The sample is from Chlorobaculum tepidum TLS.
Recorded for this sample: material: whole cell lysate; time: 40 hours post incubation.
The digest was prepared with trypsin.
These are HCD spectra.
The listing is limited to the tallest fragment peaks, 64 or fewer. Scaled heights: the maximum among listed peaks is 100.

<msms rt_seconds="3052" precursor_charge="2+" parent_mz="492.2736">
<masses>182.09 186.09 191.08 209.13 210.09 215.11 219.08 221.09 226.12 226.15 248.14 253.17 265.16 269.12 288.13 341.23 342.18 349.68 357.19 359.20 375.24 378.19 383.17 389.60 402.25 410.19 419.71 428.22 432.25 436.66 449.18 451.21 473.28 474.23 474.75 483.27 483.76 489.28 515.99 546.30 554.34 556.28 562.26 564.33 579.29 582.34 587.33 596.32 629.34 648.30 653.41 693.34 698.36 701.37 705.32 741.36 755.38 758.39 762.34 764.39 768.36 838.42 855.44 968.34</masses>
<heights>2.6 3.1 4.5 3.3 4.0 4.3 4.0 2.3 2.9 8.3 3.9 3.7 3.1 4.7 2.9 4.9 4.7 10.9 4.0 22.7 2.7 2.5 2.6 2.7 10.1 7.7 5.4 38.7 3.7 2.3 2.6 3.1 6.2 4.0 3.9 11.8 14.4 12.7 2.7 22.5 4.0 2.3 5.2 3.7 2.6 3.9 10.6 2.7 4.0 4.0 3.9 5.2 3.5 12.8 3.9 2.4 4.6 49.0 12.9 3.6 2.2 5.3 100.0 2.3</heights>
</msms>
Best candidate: KPGNNAGLGR, 99%
PTMs: none
Error: +1.8 ppm
Bond coverage: 6 of 9
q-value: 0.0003
Source protein: Large ribosomal subunit protein bL27 (rpmA, Q8KCB7)
Observed mass: 982.533 Da
Ions assigned:
402.25 → y4
473.28 → y5
587.33 → y6
701.37 → y7
758.39 → y8
855.44 → y9
428.22 → y9++
226.15 → b2
215.11 → y2-NH3
741.36 → y8-NH3
838.42 → y9-NH3
419.71 → y9-NH3++
209.13 → b2-NH3
265.16 → b3-H2O
483.27 → p-H2O++
483.76 → p-NH3++
186.09 → int NA
269.12 → int PGN
383.17 → int PGNN